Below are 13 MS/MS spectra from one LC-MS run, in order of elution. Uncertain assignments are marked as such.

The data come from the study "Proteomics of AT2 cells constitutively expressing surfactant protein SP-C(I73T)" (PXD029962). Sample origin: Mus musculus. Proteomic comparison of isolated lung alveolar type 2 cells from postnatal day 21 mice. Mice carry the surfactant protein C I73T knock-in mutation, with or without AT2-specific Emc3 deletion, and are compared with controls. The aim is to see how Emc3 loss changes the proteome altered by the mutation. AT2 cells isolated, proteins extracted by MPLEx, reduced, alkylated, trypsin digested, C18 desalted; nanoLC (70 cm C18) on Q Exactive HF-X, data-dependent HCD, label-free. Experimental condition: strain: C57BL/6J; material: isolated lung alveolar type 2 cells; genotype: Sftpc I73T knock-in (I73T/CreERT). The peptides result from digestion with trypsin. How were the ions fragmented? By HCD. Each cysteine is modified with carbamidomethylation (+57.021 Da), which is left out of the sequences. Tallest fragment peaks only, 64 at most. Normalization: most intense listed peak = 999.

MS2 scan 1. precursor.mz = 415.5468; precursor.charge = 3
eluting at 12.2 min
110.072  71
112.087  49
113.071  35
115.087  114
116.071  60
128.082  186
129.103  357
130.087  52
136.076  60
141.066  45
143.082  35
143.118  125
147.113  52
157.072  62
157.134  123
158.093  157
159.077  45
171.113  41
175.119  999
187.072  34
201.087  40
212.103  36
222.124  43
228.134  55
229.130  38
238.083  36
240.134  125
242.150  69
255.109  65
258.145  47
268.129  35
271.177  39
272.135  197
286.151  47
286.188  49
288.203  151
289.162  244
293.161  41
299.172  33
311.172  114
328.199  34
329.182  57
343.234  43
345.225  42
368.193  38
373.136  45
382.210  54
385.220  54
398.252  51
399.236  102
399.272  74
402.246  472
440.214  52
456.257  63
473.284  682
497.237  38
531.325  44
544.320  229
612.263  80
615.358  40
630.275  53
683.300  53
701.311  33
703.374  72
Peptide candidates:
- EKAEGDAAALNR (prob. 0.99)
Calculated mass: 1243.6157 Da
Precursor error: +2.3 ppm
Taxon: Mus musculus
Precursor neutral mass: 1243.619 Da
Fragment matches:
* 112.09 = imm. R-NH3
* 115.09 = internal-AA-CO
* 143.08 = internal-AA
* 158.09 = y1-NH3
* 159.08 = internal-EG-CO
* 175.12 = y1
* 187.07 = internal-EG
* 201.09 = internal-AE
* 228.13 = internal-LN
* 240.13 = b2-H2O
* 258.15 = b2
* 272.14 = y2-NH3
* 289.16 = y2
* 299.17 = internal-ALN
* 311.17 = b3-H2O
* 329.18 = b3
* 373.14 = internal-AEGD
* 385.22 = y3-NH3
* 402.25 = y3
* 440.21 = b4-H2O
* 456.26 = y4-NH3
* 473.28 = y4
* 497.24 = b5-H2O
* 544.32 = y5
* 612.26 = b6-H2O
* 615.36 = y6
* 630.28 = b6
* 683.30 = b7-H2O
* 701.31 = b7

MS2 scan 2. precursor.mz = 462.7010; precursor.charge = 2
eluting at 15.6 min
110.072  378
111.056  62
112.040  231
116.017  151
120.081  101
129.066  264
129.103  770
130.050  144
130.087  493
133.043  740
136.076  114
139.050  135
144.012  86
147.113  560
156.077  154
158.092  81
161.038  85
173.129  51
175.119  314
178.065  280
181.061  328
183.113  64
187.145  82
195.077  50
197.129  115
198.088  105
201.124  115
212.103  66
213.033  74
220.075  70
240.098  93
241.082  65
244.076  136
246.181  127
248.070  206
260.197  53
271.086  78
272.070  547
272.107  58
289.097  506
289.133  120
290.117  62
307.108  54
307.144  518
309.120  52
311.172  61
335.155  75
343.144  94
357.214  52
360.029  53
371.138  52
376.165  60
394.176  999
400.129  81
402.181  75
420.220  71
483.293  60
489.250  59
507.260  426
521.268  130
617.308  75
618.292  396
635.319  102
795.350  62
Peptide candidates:
- [Acetyl]-SCQISCK (prob. 0.99)
Calculated mass: 923.3841 Da
Precursor error: +3.6 ppm
Taxon: Homo sapiens
Precursor neutral mass: 923.387 Da
Fragment matches:
* 129.10 = y1-H2O
* 130.05 = b1
* 130.09 = y1-NH3
* 133.04 = imm. C(cam)
* 147.11 = y1
* 272.07 = b2-H2O
* 289.13 = y2-H2O
* 290.12 = y2-NH3
* 307.14 = y2
* 376.17 = y3-H2O
* 394.18 = y3
* 400.13 = b3-H2O
* 402.18 = internal-CQI
* 489.25 = y4-H2O
* 507.26 = y4
* 617.31 = y5-H2O
* 618.29 = y5-NH3
* 635.32 = y5
* 795.35 = y6

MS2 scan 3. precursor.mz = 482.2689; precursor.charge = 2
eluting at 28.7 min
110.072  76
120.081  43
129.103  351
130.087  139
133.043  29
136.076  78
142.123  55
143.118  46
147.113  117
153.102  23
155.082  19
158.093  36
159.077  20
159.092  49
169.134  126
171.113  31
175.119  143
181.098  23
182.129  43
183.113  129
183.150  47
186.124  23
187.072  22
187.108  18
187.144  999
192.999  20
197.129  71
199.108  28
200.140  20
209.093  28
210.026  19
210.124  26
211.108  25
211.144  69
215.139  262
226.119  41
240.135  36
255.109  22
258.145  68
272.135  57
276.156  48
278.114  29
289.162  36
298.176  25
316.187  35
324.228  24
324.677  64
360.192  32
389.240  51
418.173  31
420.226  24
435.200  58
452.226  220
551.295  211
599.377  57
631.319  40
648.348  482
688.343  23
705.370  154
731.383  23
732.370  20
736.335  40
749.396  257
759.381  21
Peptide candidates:
- TITPVYNR (prob. 0.99)
Calculated mass: 962.5185 Da
Precursor error: +4.9 ppm
Taxon: Mus musculus
Precursor neutral mass: 962.523 Da
Fragment matches:
* 136.08 = imm. Y
* 158.09 = y1-NH3
* 171.11 = internal-TP-CO
* 175.12 = y1
* 181.10 = internal-TP-H2O
* 187.14 = a2
* 197.13 = b2-H2O
* 199.11 = internal-TP
* 215.14 = b2
* 272.14 = y2-NH3
* 278.11 = internal-YN
* 289.16 = y2
* 298.18 = b3-H2O
* 316.19 = b3
* 324.68 = y5^2
* 360.19 = internal-PVY
* 435.20 = y3-NH3
* 452.23 = y3
* 551.30 = y4
* 631.32 = y5-NH3
* 648.35 = y5
* 731.38 = y6-H2O
* 732.37 = y6-NH3
* 749.40 = y6

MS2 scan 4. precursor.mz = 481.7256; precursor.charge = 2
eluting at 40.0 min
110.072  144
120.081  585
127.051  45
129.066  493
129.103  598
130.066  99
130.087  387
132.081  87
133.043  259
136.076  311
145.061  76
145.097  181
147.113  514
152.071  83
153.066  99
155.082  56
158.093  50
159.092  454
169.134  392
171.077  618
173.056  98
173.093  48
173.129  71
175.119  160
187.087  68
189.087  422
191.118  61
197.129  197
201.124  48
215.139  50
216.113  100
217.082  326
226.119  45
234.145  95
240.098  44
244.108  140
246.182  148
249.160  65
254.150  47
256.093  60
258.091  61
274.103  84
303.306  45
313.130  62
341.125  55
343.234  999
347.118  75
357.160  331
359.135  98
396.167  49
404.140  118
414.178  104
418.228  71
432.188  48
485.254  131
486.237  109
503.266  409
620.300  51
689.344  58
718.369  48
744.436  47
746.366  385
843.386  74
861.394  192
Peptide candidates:
- TDGWCPVK (prob. 0.99)
Calculated mass: 961.4328 Da
Precursor error: +4.0 ppm
Taxon: Mus musculus
Precursor neutral mass: 961.437 Da
Fragment matches:
* 129.10 = y1-H2O
* 130.09 = y1-NH3
* 133.04 = imm. C(cam)
* 145.06 = internal-DG-CO
* 147.11 = y1
* 159.09 = imm. W
* 169.13 = internal-PV-CO
* 173.06 = internal-DG
* 189.09 = a2
* 197.13 = internal-PV
* 216.11 = internal-GW-CO
* 217.08 = b2
* 244.11 = internal-GW
* 246.18 = y2
* 256.09 = b3-H2O
* 258.09 = internal-CP
* 274.10 = b3
* 343.23 = y3
* 347.12 = internal-WC
* 357.16 = internal-CPV
* 359.14 = internal-DGW
* 404.14 = internal-GWC
* 485.25 = y4-H2O
* 486.24 = y4-NH3
* 503.27 = y4
* 689.34 = y5
* 746.37 = y6
* 843.39 = y7-H2O
* 861.39 = y7

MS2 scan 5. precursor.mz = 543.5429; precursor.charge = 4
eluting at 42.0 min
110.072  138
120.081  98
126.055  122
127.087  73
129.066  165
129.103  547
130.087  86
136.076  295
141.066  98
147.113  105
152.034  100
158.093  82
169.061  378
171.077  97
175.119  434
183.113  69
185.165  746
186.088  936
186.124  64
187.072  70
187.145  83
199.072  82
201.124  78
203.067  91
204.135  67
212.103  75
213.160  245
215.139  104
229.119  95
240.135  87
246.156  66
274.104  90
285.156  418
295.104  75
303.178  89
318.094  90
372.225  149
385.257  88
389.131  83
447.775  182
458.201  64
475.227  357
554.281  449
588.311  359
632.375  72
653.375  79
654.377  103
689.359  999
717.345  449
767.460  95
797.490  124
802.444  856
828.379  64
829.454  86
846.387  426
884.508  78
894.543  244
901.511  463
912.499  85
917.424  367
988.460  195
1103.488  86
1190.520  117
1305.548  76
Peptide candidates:
- ESNYTKPGGTLEPPVKTPAGK (prob. 0.90)
Calculated mass: 2170.1270 Da
Precursor error: +7.1 ppm
Taxon: Mus musculus
Precursor neutral mass: 2170.142 Da
Fragment matches:
* 129.10 = y1-H2O
* 130.09 = y1-NH3
* 136.08 = imm. Y
* 147.11 = y1
* 186.12 = y2-H2O
* 199.07 = b2-H2O
* 204.14 = y2
* 372.23 = y4
* 447.78 = y9^2
* 797.49 = y8
* 894.54 = y9
* 912.50 = y18-NH3^2

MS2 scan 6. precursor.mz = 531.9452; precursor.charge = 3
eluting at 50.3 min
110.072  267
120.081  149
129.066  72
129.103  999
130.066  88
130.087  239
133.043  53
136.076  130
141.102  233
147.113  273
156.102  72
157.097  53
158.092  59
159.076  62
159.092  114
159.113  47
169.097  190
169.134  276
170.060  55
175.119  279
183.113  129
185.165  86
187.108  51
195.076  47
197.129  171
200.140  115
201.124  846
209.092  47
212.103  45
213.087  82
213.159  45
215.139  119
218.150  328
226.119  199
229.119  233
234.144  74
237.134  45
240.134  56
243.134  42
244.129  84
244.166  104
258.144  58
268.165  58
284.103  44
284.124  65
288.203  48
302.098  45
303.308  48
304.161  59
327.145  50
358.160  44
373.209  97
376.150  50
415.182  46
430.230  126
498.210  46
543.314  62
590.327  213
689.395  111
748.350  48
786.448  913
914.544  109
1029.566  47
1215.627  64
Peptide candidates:
- DLEIAKEHDLPDAK (prob. 0.90)
Calculated mass: 1592.8046 Da
Precursor error: +5.7 ppm
Taxon: Mus musculus
Precursor neutral mass: 1592.814 Da
Fragment matches:
* 110.07 = imm. H
* 129.10 = y1-H2O
* 130.09 = y1-NH3
* 147.11 = y1
* 200.14 = y2-H2O
* 201.12 = a2
* 218.15 = y2
* 229.12 = b2
* 284.12 = internal-PDA
* 358.16 = b3
* 430.23 = y4
* 543.31 = y5
Likely interfering peptide: APVIDADKPVSSQLR, 3+, precursor 532.63. Ions: b2 169.10, y1 175.12, b3 268.17, y2 288.20, y5 590.33, y6 689.40, y7 786.45, y8 914.54, y9 1029.57, y11 1215.63

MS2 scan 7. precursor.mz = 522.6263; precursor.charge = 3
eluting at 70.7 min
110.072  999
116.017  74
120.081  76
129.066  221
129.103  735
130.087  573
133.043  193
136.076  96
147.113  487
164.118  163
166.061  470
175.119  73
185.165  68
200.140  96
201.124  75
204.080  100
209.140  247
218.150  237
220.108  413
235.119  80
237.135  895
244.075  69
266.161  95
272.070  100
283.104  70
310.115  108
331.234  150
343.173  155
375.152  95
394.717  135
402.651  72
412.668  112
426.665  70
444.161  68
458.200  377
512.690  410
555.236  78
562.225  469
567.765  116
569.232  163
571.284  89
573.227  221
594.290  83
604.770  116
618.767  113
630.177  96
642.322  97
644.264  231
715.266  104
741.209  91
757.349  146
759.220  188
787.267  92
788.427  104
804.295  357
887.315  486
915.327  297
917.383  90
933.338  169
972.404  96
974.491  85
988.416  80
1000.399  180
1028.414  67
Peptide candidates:
- QGNILVISHQAVMR (prob. 0.60)
Precursor neutral mass: 1564.857 Da
Fragment matches:
* 110.07 = imm. H
* 175.12 = y1
* 283.10 = b3-NH3

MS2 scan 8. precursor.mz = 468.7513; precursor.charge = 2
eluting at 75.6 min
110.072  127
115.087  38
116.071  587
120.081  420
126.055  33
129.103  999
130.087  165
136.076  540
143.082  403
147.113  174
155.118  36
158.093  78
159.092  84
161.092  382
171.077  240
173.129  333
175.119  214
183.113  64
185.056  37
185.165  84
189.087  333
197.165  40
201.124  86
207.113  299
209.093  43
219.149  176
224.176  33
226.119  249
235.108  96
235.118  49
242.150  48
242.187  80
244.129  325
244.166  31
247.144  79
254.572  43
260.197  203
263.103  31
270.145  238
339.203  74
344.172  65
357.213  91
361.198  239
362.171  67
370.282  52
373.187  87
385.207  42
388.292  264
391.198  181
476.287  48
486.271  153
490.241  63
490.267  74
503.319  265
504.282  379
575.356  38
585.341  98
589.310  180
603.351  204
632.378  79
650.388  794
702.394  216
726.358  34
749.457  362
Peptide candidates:
- AYIVEWR (prob. 0.99)
Calculated mass: 935.4865 Da
Precursor error: +1.6 ppm
Taxon: Mus musculus
Precursor neutral mass: 935.488 Da
Fragment matches:
* 136.08 = imm. Y
* 158.09 = y1-NH3
* 159.09 = imm. W
* 175.12 = y1
* 207.11 = a2
* 235.11 = b2
* 344.17 = y2-NH3
* 361.20 = y2
* 490.24 = y3
* 589.31 = y4
* 702.39 = y5

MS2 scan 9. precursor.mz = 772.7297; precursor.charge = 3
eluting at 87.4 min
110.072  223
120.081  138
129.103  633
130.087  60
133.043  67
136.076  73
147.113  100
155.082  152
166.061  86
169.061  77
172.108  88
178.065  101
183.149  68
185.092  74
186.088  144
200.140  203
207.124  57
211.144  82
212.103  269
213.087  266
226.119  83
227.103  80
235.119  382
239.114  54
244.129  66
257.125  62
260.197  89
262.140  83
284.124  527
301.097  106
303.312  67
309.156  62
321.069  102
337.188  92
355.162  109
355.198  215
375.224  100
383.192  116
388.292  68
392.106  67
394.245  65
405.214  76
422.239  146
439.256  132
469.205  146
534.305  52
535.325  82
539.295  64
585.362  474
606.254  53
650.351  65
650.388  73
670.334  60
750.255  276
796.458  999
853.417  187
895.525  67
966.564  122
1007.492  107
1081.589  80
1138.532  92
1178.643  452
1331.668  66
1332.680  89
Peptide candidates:
- GQAKPEQNPGMPDAVPNPLLDK (prob. 0.99)
Calculated mass: 2315.1580 Da
Precursor error: +4.0 ppm
Taxon: Mus musculus
Precursor neutral mass: 2315.167 Da
Fragment matches:
* 129.10 = y1-H2O
* 130.09 = y1-NH3
* 147.11 = y1
* 169.06 = b2-NH3
* 186.09 = b2
* 239.11 = b3-H2O
* 244.13 = y2-H2O
* 257.13 = b3
* 262.14 = y2
* 284.12 = internal-PDA
* 309.16 = internal-PNP
* 337.19 = internal-KPE-H2O
* 355.16 = internal-PEQ
* 355.20 = internal-KPE
* 375.22 = y3
* 383.19 = internal-PDAV
* 422.24 = internal-PNPL
* 439.26 = internal-PLLD
* 469.21 = internal-PEQN
* 535.33 = internal-PNPLL
* 585.36 = y5
* 650.35 = internal-PNPLLD
* 796.46 = y7
* 853.42 = b8
* 895.53 = y8
* 966.56 = y9
* 1007.49 = b10
* 1081.59 = y10
* 1138.53 = b11
* 1178.64 = y11

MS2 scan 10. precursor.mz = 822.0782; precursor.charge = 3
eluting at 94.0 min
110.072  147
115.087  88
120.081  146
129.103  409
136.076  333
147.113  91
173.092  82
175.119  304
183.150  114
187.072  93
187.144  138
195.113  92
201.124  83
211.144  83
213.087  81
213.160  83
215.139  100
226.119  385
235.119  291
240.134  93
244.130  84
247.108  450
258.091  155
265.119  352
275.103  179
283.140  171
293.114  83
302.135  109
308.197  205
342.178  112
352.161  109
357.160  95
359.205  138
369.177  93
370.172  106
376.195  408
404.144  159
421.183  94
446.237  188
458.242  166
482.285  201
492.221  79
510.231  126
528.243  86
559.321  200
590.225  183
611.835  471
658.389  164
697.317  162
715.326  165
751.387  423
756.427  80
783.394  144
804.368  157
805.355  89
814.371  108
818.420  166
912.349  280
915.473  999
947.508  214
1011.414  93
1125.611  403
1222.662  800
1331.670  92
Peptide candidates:
- EGVTEAGAPQGSSAPPLPCVLSPSR (prob. 0.90)
Calculated mass: 2463.2064 Da
Precursor error: +2.6 ppm
Taxon: Mus musculus
Precursor neutral mass: 2463.213 Da
Fragment matches:
* 175.12 = y1
* 187.07 = b2
* 226.12 = internal-GAP
* 283.14 = internal-PQG
* 302.14 = internal-TEA
* 308.20 = internal-PPL
* 342.18 = y3-NH3
* 357.16 = internal-PCV
* 359.21 = y3
* 369.18 = b4-H2O
* 370.17 = internal-PQGS
* 446.24 = y4
* 458.24 = y8^2
* 528.24 = internal-PQGSSA
* 559.32 = y5
* 611.84 = y11^2
* 658.39 = y6
* 697.32 = b8-H2O
* 715.33 = b8
* 818.42 = y7
* 915.47 = y8
* 1125.61 = y10
* 1222.66 = y11

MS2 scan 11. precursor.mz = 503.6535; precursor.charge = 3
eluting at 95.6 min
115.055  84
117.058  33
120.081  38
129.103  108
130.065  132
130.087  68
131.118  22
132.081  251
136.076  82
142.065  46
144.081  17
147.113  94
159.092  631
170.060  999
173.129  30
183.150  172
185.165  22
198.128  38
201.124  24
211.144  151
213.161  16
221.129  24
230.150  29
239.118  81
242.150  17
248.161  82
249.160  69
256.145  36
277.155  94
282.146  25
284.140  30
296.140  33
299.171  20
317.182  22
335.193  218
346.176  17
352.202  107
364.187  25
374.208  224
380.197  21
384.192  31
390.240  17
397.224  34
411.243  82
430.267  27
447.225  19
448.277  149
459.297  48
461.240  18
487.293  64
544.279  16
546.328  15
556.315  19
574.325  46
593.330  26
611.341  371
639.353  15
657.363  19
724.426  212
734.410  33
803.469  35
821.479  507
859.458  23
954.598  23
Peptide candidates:
- LQVLTPQKLELVK (prob. 0.85)
Calculated mass: 1507.9338 Da
Precursor error: +3.2 ppm
Taxon: Mus musculus
Precursor neutral mass: 1507.939 Da
Fragment matches:
* 129.10 = y1-H2O
* 130.09 = y1-NH3
* 147.11 = y1
* 242.15 = b2
* 954.60 = y8
Likely interfering peptide: WPLYLSTK, 2+, precursor 504.28. Ions: y2 248.16, b2 284.14, y3 335.19, b3 397.22, y4 448.28, y5 611.34, y6 724.43, y7 821.48

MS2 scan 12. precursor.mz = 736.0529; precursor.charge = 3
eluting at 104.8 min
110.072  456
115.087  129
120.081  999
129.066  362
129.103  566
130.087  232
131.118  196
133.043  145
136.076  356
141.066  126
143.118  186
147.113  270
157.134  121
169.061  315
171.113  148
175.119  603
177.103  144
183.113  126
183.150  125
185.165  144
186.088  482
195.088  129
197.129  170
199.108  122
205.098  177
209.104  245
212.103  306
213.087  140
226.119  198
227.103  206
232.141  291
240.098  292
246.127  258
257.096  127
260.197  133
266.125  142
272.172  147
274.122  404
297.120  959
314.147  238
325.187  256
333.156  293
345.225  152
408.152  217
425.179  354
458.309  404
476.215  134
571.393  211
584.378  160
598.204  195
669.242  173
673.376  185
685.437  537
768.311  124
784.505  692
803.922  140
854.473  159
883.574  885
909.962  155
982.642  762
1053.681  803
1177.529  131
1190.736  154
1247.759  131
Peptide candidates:
- EGQQLCQDGHAVVVNILIGR (prob. 0.99)
Calculated mass: 2205.1324 Da
Precursor error: +2.0 ppm
Taxon: Mus musculus
Precursor neutral mass: 2205.137 Da
Fragment matches:
* 110.07 = imm. H
* 133.04 = imm. C(cam)
* 143.12 = internal-AV-CO
* 169.06 = b2-H2O
* 171.11 = internal-AV
* 175.12 = y1
* 186.09 = internal-GQ
* 195.09 = internal-GH
* 209.10 = internal-HA
* 232.14 = y2
* 246.13 = internal-LC-CO
* 266.13 = internal-GHA
* 274.12 = internal-LC
* 297.12 = b3-H2O
* 314.15 = internal-GQQ
* 345.23 = y3
* 425.18 = b4-H2O
* 458.31 = y4
* 571.39 = y5
* 685.44 = y6
* 784.51 = y7
* 883.57 = y8
* 982.64 = y9
* 1053.68 = y10
* 1190.74 = y11
* 1247.76 = y12

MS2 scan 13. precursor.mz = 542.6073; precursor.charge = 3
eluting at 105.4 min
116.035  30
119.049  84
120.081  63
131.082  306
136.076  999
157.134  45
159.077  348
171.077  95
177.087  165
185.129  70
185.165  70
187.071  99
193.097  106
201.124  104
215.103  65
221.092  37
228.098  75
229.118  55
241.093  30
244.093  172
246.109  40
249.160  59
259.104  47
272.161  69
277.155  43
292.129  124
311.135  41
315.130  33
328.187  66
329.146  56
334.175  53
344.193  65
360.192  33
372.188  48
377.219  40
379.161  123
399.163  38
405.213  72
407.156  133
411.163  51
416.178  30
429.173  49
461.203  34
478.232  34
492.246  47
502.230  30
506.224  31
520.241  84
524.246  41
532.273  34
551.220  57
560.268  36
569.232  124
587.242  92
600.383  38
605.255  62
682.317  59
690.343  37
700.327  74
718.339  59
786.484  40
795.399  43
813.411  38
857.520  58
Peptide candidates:
- SASTSGGGILVDAGYLAS (prob. 0.90)
Calculated mass: 1624.7944 Da
Precursor error: +3.5 ppm
Taxon: Mus musculus
Precursor neutral mass: 1624.800 Da
Fragment matches:
* 131.08 = a2
* 136.08 = imm. Y
* 157.13 = internal-LA-CO
* 159.08 = b2
* 177.09 = y2
* 185.13 = internal-LA
* 187.07 = internal-DA
* 193.10 = internal-GY-CO
* 215.10 = internal-VD
* 221.09 = internal-GY
* 228.10 = b3-H2O
* 244.09 = internal-DAG
* 246.11 = b3
* 249.16 = internal-YL-CO
* 259.10 = internal-SGGG
* 272.16 = y3-H2O
* 277.16 = internal-YL
* 292.13 = internal-AGY
* 328.19 = internal-LVD
* 329.15 = b4-H2O
* 334.18 = internal-GYL
* 405.21 = internal-AGYL
* 407.16 = internal-DAGY
* 416.18 = b5-H2O
* 492.25 = y5-H2O
* 587.24 = b8-H2O
* 605.26 = b8
* 690.34 = a9
* 700.33 = b9-H2O
* 718.34 = b9
* 813.41 = b10-H2O